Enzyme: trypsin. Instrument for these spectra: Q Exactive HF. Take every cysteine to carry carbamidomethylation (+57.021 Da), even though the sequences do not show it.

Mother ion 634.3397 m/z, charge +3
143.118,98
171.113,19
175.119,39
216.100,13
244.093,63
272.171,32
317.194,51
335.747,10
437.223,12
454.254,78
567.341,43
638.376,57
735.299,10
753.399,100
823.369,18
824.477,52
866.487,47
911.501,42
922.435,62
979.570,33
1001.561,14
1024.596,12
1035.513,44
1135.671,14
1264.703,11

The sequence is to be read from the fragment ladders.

The precursor is at m/z 634.3397, its charge is 3+, and its neutral mass is 1899.997 Da.

Reading from the C-terminal end, the y series starts at water plus a proton (19.018):
y1 175.119: +156.101 = R
y3 317.194: +142.075 = perhaps A + A
y4 454.254: +137.060 = H
y5 567.341: +113.087 = L/I
y6 638.376: +71.035 = A
y7 753.399: +115.023 = D
y8 866.487: +113.088 = L/I
y9 979.570: +113.083 = L/I
y(n) 1135.671: +156.101 = a gap that may be R, or G + V (this step gives no order)
y(n) 1264.703: +129.032 = E
From: last y ion; to: whole peptide (MH+); difference: 636.30 = a gap of unknown composition

b series, N-terminal end first, starting from the mass of a proton (1.007):
b2 171.113: +170.106 = a gap that may be A + V, or G + L/I (this step gives no order)
b(n) 823.369: +652.256 = a gap of unknown composition
b(n) 922.435: +99.066 = V
b(n) 1035.513: +113.078 = L/I

b 171.113 plus y 1264.703 differs from the neutral mass plus two protons by 466.20 = a gap of unknown composition
b 823.369 plus y 1135.671 differs from the neutral mass plus two protons by 57.03 = G

What the steps support is (170.106 Da)(466.20 Da)EGVLLDALH(142.075 Da)R; they leave the rest open. Mass does not tell L from I, so L stands for either.

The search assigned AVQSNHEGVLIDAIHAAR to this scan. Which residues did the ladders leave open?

Gap 170.106 -> AV (170.106)
Gap 466.20 -> QSNH (466.192)
Gap 142.075 -> AA (142.074)
Calculated mass 1899.992 Da; observed 1899.997 Da.

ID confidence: confident
Peak annotations:
m/z 143.118: a2
m/z 171.113: b2
m/z 175.119: y1
m/z 216.100: int QS
m/z 317.194: y3
m/z 437.223: y4-NH3
m/z 454.254: y4
m/z 567.341: y5
m/z 638.376: y6
m/z 753.399: y7
m/z 823.369: b8
m/z 866.487: y8
m/z 922.435: b9
m/z 979.570: y9
m/z 1035.513: b10
m/z 1135.671: y11
m/z 1264.703: y12